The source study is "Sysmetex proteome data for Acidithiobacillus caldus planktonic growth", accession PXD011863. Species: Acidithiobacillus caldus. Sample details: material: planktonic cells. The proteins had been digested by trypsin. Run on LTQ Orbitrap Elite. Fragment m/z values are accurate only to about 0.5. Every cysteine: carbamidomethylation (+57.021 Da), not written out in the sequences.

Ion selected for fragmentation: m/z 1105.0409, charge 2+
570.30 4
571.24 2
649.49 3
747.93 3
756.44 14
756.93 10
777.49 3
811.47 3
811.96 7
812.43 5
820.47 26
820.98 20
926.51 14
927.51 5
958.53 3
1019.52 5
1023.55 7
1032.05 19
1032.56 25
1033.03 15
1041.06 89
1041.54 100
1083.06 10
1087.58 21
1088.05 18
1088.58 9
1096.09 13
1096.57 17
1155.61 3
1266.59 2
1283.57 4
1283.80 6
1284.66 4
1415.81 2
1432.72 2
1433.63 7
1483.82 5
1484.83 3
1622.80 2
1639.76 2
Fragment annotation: 777.49 -> y7 | 1155.61 -> y10 | 1283.80 -> y11 | 1483.82 -> y13 | 1639.76 -> y14 | 820.47 -> y14++ | 570.30 -> b5 | 926.51 -> b8 | 1432.72 -> b12 | 1032.05 -> b18++ | 1266.59 -> y11-NH3 | 1622.80 -> y14-NH3 | 811.47 -> y14-H2O++ | 1415.81 -> b12-NH3 | 1096.09 -> p-H2O++ | 571.24 -> b5 isotope | 927.51 -> b8 isotope | 1284.66 -> y11 isotope | 1484.83 -> y13 isotope
Call: HGFIDRAEQYTNSQGTTRK
Estimated probability: 0.90
Chemical formula: C93H145N31O32
Precursor error: +0.0 ppm
Explained intensity: 23%
Bonds covered: 6 of 18
Measured neutral mass: 2208.067 Da
Residues the ladder does not order: H1-D5, A7-E8, Y10-N12, S13-R18